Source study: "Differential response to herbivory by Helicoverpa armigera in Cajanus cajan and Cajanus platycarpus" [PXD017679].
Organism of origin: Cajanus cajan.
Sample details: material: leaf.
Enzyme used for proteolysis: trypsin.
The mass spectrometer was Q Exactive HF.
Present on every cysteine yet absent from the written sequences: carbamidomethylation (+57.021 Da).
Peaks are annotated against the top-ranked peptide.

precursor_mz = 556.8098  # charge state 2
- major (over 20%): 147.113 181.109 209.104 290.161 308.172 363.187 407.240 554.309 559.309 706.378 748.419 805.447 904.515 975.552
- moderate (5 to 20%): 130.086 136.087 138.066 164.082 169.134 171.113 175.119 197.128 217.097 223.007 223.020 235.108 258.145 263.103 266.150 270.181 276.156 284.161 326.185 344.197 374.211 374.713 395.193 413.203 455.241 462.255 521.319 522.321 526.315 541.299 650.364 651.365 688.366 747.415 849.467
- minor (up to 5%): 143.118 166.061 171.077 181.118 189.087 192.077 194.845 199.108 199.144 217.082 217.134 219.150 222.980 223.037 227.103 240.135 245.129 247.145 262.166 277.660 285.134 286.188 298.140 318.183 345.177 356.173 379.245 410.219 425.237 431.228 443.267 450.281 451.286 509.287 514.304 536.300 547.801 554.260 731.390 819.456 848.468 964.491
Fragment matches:
147.113	y1 +K
276.156	y2 +E
363.187	y3 +S
462.255	y4 +V
559.309	y5 +P
706.378	y6 +F
805.447	y7 +V
904.515	y8 +V
975.552	y9 +A
209.104	b2 +HA
308.172	b3 +V
407.240	b4 +V
554.309	b5 +F
277.660	b5++
651.365	b6 +P
326.185	b6++
130.086	y1-NH3
258.145	y2-H2O
345.177	y3-H2O
541.299	y5-H2O
688.366	y6-H2O
290.161	b3-H2O
536.300	b5-H2O
819.456	b8-H2O
181.109	a2
379.245	a4
526.315	a5
547.801	p-H2O++
143.118	internal AV-CO
169.134	internal PV-CO
171.113	internal AV
189.087	internal SE-CO
197.128	internal PV
199.144	internal VV
217.082	internal SE
217.134	internal FP-CO
219.150	internal VF-CO
245.129	internal FP
247.145	internal VF
266.150	internal PVS-H2O
270.181	internal AVV
284.161	internal PVS
344.197	internal VFP
413.203	internal PVSE
431.228	internal FPVS
443.267	internal VVFP
Top candidate: HAVVFPVSEK [high]
PTMs: none
Intensity explained: 75%
Backbone bonds with an ion: 9 of 9
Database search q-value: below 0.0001
From protein: Patellin-3 (KK1_022437, A0A151TP77)
Location: 363-372
Observed mass: 1111.605 Da
Apparently also in the isolation window: FDTPEAFKR, charge 2, m/z 555.78; its peaks: y1 175.119, b2 263.103, y3 450.281, y4 521.319, y5 650.364, y6 747.415, y7 848.468